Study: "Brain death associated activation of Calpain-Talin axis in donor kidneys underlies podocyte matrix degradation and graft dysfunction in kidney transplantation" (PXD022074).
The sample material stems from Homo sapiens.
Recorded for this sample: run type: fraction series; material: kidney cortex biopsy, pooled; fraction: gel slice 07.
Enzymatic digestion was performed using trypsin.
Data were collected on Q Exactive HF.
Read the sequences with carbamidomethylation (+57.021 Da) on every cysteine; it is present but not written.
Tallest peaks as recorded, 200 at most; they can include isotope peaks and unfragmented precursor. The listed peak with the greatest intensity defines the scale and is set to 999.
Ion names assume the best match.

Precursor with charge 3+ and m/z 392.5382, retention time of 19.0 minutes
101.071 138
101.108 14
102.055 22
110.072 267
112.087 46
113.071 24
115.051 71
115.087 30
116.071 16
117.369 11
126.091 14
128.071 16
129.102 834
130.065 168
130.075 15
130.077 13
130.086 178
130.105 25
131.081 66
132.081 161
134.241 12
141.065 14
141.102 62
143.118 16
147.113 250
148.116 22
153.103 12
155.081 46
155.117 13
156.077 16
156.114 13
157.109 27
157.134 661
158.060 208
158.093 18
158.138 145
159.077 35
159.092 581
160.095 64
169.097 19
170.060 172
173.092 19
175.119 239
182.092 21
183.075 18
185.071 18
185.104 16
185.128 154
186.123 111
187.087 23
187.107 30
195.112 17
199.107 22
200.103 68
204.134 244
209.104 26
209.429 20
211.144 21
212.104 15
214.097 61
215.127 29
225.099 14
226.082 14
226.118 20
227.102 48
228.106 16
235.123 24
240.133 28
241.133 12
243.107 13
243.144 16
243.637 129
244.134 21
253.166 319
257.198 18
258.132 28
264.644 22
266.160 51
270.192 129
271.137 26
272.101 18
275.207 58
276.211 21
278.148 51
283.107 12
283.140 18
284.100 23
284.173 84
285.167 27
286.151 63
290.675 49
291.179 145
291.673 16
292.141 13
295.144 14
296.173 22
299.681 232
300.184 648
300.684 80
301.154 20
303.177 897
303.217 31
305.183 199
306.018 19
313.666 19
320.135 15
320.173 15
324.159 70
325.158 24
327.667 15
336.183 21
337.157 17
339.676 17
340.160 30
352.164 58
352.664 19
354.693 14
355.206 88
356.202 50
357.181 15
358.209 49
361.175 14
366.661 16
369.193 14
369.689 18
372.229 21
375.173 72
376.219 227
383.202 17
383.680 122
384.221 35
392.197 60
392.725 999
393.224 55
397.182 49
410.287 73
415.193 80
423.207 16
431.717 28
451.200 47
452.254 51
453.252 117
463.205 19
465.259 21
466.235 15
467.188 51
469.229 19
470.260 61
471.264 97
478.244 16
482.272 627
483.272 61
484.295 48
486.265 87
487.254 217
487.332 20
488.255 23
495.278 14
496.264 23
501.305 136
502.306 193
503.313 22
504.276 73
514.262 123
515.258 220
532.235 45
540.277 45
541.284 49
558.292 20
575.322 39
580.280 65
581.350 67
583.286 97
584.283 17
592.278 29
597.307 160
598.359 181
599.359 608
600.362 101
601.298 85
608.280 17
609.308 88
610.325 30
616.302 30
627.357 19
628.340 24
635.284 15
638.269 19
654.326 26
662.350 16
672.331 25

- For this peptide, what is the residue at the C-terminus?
  Lysine (K).

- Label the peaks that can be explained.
  y1 (147.113), y2 (204.134), y3 (305.183), y4 (376.219), y5 (504.276), y6 (575.322), y7 (662.350), b2 (115.051), b5 (415.193), b6 (514.262), b7 (601.298), b7^2 (301.154), b8 (672.331), b12^2 (515.258), y1-H2O (129.102), y1-NH3 (130.086), y2-H2O (186.123), y2-NH3 (187.107), y4-H2O (358.209), y5-H2O (486.265), y5-NH3 (487.254), y5-H2O^2 (243.637), y6-NH3 (558.292), b4-NH3 (283.140), b5-H2O (397.182), b7-H2O (583.286), b8-H2O (654.326), b8-H2O^2 (327.667), immonium Q (101.071), immonium K (101.108), y1+i (148.116), y5-NH3+i (488.255)

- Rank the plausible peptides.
  GGGKDVSAQATGK
Reliability: 99%

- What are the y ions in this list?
  y1, y2, y3, y4, y5, y6 and y7.